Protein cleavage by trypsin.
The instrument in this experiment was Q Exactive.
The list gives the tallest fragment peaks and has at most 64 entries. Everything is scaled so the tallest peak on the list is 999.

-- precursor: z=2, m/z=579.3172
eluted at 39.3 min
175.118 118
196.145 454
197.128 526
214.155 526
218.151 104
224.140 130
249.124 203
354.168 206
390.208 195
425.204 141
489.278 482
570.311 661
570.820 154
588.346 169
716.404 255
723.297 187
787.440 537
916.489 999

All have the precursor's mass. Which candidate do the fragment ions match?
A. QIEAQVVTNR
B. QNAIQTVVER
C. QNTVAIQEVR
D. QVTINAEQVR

Answer: A
Compare the matched b and y ions: 7 for A, 1 for B, 1 for C and 1 for D.

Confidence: confident
Peak annotations:
y1 175.118
a2 214.155
b2-H2O 224.140
b3-NH3 354.168
y3 390.208
b4-NH3 425.204
y4 489.278
prec-H2O^2+ 570.311
y5 588.346
y6 716.404
y7 787.440
y8 916.489